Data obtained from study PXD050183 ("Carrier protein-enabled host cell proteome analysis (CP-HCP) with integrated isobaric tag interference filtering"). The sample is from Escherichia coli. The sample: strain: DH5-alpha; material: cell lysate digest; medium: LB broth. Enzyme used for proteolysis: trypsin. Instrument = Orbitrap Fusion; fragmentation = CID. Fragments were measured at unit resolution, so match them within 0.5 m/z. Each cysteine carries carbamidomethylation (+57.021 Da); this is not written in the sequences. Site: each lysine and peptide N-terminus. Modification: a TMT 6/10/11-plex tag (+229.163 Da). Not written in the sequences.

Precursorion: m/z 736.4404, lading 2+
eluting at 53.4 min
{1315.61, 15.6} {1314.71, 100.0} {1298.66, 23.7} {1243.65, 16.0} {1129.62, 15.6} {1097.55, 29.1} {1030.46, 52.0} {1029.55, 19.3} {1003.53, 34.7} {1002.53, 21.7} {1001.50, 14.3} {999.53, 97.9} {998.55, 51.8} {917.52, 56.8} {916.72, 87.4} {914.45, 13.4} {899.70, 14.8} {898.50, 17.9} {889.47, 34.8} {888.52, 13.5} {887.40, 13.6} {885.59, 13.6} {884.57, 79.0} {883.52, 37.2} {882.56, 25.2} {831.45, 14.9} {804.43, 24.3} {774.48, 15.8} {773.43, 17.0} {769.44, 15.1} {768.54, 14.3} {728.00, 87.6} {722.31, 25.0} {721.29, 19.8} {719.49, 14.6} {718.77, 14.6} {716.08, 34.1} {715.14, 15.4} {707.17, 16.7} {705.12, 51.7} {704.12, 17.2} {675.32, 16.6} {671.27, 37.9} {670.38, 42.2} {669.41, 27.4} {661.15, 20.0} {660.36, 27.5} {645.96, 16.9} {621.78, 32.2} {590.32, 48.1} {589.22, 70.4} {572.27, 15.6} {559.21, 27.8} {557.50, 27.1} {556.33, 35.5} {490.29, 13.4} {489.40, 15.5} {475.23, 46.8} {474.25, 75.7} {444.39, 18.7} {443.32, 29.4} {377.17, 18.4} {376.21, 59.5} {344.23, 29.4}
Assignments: 474.25 -> y4 | 589.22 -> y5 +D | 1029.55 -> y9 | 344.23 -> b1 +N | 443.32 -> b2 +V | 556.33 -> b3 +L | 669.41 -> b4 +L | 768.54 -> b5 +V | 883.52 -> b6 +D | 998.55 -> b7 +D | 572.27 -> y5-NH3 | 898.50 -> y8-H2O
Peptide: NVLLVDDSIVR, almost certain
Chemical formula: C62[13C]4H115N16[15N]O20
Calculated mass: 1470.8609 Da
Source protein: Amidophosphoribosyltransferase (purF, P0AG16)
Organism: Escherichia coli
Precursor neutral mass: 1470.866 Da